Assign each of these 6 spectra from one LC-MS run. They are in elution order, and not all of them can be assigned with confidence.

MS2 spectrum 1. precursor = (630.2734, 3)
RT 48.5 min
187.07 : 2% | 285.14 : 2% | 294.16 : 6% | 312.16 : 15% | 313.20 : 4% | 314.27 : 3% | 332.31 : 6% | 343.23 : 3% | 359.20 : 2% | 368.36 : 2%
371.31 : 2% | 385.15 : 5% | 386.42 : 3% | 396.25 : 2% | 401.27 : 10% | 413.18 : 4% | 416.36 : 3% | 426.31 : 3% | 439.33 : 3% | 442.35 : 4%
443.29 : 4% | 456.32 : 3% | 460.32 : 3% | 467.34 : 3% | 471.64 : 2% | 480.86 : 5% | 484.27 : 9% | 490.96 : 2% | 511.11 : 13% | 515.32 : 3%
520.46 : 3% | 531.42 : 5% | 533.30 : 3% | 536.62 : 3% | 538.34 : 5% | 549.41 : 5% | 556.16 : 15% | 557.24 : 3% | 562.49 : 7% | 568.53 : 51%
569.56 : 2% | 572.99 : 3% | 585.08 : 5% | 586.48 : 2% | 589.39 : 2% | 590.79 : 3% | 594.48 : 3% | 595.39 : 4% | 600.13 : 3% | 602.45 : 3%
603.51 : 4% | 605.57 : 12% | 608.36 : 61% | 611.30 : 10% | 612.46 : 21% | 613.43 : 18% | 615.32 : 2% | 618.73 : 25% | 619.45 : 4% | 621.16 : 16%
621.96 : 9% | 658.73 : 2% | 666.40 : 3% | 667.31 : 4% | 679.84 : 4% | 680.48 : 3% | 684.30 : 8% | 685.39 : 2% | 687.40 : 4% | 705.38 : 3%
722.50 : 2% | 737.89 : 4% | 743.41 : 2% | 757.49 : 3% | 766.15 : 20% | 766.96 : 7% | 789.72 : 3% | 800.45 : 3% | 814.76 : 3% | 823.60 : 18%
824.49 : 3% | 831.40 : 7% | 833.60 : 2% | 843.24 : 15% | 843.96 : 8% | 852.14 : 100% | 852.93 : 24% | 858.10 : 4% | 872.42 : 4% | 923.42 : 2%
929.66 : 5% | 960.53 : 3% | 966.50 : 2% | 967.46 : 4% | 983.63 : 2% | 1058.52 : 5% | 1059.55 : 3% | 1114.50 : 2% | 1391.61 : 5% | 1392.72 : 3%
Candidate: GEGN[Deamidated]GDRIEEFQEDHR - probable, 90%
Assigned peaks:
187.07  b2
312.16  y2
359.20  b4
511.11  y12+++
556.16  y4
557.24  y4 M+1
568.53  y14+++
611.30  y15+++
679.84  y10++
684.30  y5
685.39  y5 M+1
687.40  b7
766.15  y12++
800.45  b8
823.60  y13++
831.40  y6
843.24  y14-H2O++ or y14-NH3++
852.14  y14++
960.53  y7
1058.52  b10
1059.55  b10 M+1

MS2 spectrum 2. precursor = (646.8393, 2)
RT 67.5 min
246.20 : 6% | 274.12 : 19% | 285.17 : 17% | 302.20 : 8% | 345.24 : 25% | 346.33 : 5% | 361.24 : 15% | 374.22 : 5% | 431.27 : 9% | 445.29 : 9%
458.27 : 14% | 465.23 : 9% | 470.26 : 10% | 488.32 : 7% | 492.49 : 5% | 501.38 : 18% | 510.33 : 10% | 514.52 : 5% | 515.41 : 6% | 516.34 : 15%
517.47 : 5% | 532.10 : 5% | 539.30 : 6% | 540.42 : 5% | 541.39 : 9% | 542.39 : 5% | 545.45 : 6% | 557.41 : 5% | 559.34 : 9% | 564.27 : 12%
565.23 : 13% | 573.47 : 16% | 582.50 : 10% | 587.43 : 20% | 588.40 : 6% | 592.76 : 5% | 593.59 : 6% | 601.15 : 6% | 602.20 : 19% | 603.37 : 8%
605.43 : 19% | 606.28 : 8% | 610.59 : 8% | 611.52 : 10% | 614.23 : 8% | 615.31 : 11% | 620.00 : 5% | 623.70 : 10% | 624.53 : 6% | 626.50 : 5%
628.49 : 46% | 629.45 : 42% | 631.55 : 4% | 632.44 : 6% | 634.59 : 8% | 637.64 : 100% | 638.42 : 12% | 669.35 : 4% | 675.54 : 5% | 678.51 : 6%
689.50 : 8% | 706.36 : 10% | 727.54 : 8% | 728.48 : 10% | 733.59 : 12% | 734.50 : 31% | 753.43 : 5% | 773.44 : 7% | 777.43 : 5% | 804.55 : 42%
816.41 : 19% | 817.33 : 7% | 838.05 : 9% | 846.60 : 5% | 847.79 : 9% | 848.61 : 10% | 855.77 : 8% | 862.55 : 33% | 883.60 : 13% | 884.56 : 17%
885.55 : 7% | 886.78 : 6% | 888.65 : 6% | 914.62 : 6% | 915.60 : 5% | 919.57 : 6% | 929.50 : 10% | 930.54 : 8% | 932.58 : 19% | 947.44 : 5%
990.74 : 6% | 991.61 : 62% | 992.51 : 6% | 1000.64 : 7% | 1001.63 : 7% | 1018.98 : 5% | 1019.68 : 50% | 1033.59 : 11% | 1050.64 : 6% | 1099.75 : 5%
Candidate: [Delta:H(2)C(2)]-FKEQFAAAAAGR - likely, 70%; or something else - unlikely, 30%
Assigned peaks:
285.17  b2-NH3 or y3-H2O
302.20  b2
374.22  y4
431.27  b3
445.29  y5
516.34  y6
517.47  y6 M+1
541.39  b4-H2O
559.34  b4
587.43  y7
588.40  y7 M+1
637.64  p-H2O++
678.51  a5
689.50  b5-NH3
706.36  b5
734.50  y8
777.43  b6
848.61  b7
862.55  y9
919.57  b8
990.74  b9
991.61  y10
992.51  y10 M+1
1033.59  a10

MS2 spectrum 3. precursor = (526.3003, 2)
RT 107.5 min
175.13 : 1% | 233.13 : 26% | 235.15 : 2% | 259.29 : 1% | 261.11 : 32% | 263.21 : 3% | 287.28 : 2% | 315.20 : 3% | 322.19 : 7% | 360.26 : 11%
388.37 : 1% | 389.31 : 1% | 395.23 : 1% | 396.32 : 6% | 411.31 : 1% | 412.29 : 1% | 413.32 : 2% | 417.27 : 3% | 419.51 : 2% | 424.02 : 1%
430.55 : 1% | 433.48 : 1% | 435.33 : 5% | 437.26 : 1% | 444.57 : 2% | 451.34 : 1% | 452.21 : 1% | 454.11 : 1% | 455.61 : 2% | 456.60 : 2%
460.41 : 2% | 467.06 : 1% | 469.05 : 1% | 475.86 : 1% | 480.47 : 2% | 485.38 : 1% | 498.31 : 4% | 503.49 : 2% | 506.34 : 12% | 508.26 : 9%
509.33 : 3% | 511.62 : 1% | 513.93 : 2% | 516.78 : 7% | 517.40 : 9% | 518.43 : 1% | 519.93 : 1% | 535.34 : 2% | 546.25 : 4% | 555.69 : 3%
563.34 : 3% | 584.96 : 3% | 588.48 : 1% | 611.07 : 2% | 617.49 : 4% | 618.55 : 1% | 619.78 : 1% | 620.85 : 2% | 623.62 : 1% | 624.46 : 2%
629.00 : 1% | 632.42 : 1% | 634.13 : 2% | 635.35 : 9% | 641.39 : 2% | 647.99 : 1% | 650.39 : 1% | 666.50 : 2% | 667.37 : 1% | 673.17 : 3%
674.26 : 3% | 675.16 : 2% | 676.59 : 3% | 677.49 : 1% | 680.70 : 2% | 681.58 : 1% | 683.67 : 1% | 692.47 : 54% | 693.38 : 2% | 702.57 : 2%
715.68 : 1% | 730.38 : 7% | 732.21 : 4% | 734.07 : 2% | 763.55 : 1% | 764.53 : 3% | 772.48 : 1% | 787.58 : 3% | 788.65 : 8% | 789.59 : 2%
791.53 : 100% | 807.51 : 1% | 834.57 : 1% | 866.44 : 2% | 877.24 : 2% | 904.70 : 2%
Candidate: FLVGEALFR - confident, 99%
Assigned peaks:
233.13  a2
261.11  b2
322.19  y2
360.26  b3
396.32  y7++
435.33  y3
506.34  y4
517.40  p-H2O++
546.25  b5
635.35  y5
692.47  y6
693.38  y6 M+1
730.38  b7
791.53  y7
904.70  y8

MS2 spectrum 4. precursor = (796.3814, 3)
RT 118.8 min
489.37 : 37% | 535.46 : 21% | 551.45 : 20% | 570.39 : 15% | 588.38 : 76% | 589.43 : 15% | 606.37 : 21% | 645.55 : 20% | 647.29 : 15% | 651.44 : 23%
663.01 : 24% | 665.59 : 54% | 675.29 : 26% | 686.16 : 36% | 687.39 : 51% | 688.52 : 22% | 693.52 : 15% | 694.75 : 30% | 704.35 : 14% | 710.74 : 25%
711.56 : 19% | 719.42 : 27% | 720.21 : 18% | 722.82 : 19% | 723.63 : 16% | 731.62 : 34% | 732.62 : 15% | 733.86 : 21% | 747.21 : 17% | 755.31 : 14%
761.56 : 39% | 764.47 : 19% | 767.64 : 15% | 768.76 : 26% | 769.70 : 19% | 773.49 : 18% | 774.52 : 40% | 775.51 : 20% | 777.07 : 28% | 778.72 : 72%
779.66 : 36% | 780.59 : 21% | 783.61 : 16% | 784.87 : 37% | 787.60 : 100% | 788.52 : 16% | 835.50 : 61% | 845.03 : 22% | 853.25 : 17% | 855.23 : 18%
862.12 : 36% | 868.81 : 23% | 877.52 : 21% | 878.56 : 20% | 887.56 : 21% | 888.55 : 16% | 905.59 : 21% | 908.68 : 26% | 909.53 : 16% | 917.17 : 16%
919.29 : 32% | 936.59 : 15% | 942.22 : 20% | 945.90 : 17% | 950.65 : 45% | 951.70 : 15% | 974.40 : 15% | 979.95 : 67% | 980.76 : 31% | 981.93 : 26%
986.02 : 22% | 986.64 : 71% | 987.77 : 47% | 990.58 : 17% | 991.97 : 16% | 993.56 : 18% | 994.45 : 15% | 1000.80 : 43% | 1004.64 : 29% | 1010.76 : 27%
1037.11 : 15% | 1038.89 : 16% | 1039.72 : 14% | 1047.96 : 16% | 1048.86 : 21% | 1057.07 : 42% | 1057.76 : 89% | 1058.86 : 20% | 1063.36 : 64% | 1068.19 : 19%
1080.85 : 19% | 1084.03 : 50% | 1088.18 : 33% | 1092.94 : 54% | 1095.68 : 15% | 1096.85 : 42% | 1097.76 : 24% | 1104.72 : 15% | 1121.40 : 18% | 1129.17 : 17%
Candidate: [Carbamidomethyl]-HELTIEEADNDLDGLNYLAGK - unlikely, 35%; or H[Carbamidomethyl]ELTIEEADNDLDGLNYLAGK - unlikely, 20%; or HE[Carbamidomethyl]LTIEEADNDLDGLNYLAGK - unlikely, 5%; or something else - possible, 40%
The fragments leave the site open.
Assigned peaks for the leading candidate:
551.45  y5
651.44  b5
663.01  b11++
665.59  y6
719.42  b12++
777.07  b13++
778.72  y7
779.66  y7 M+1
835.50  y8
862.12  b15++
919.29  b16++
950.65  y9
951.70  y9 M+1
1000.80  b17++
1057.07  b18++
1092.94  b19++
1095.68  b9
1121.40  b20++

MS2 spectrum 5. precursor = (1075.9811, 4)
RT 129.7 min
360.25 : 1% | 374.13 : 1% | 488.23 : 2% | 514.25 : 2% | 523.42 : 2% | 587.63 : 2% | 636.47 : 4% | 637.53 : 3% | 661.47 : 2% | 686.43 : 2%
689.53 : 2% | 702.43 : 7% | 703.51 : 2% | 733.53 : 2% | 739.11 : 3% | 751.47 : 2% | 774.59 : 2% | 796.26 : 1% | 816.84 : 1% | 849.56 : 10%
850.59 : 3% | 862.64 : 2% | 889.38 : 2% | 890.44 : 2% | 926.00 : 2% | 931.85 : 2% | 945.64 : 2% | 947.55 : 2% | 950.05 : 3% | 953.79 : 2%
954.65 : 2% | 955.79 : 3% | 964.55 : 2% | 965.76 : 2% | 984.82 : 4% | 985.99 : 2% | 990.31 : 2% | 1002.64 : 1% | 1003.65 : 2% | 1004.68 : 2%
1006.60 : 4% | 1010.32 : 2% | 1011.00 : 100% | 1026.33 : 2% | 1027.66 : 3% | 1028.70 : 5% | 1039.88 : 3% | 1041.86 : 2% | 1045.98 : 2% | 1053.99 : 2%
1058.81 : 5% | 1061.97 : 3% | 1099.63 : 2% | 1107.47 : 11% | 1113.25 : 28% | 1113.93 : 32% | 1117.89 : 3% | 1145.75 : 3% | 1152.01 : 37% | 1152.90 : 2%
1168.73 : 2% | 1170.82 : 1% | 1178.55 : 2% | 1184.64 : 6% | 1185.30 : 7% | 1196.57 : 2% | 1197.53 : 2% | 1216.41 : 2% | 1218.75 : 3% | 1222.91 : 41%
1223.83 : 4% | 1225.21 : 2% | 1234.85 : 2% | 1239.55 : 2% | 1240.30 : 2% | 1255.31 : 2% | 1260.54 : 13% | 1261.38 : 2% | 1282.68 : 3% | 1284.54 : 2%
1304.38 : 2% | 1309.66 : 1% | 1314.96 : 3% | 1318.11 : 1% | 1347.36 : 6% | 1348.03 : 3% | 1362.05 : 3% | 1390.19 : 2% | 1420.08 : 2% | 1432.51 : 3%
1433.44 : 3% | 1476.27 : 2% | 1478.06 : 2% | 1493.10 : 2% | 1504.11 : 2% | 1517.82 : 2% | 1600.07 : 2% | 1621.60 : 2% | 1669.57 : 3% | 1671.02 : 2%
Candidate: FDPYINVDPGTMSPYQ[Deamidated]HGEVFVTDDGAETDLDLGHYER - unlikely, 25%; or FDPYIN[Deamidated]VDPGTMSPYQHGEVFVTDDGAETDLDLGHYER - unlikely, 10%; or something else - likely, 65%
The fragments leave the site open.
Assigned peaks for the leading candidate:
523.42  b4
636.47  b5
661.47  y5
733.53  b6-NH3
774.59  y6
849.56  b7
850.59  b7 M+1
947.55  b8-NH3
1011.00  b18++
1107.47  y30-H2O+++
1113.25  y30+++
1218.75  y10
1222.91  y33+++
1260.54  y34+++
1476.27  y26++
1669.57  y30++

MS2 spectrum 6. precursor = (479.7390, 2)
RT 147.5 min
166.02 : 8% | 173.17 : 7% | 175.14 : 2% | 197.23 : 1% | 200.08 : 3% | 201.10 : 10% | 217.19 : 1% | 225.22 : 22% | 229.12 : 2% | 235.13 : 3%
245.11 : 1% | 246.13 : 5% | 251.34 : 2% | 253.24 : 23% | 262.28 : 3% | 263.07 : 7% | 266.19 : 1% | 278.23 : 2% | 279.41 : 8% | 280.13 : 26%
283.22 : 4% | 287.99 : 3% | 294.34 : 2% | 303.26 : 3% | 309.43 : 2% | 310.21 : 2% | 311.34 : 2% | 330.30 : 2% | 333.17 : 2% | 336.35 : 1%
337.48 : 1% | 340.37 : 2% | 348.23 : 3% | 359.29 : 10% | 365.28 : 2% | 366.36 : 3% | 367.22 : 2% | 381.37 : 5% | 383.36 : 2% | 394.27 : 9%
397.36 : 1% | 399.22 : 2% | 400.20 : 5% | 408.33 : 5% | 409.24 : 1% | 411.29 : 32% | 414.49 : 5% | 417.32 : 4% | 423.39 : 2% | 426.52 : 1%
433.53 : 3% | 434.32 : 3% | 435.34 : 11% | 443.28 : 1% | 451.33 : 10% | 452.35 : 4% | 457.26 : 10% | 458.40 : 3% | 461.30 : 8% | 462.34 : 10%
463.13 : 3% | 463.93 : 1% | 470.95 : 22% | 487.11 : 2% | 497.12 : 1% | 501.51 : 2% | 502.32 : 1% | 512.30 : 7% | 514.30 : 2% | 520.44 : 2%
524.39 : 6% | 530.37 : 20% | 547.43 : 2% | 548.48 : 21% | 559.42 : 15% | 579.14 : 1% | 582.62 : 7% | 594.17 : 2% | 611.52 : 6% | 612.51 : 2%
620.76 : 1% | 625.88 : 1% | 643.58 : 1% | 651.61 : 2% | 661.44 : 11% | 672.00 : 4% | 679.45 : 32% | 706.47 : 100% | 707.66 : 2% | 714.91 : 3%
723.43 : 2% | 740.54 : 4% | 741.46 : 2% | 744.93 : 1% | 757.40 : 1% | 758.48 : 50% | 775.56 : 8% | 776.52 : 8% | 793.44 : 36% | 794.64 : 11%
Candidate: SIFSIMNF - confident, 99%
Assigned peaks:
173.17  a2
201.10  b2
262.28  y2-H2O
280.13  y2
348.23  b3
394.27  y3-NH3
411.29  y3
417.32  b4-H2O
435.34  b4
470.95  p-H2O++
524.39  y4
530.37  b5-H2O
548.48  b5
661.44  b6-H2O
679.45  b6
758.48  y6
775.56  b7-H2O
793.44  b7

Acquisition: Sample: Bacillus subtilis subsp. subtilis str. 168. Sample conditions: strain: 168 trp+; material: cells; extract: trypsin digest; method: LTQ Orbitrap Elite, CID. Enzymatic digestion was performed using trypsin. Fragmentation was carried out by CID. Fragment tolerance: 0.5 m/z.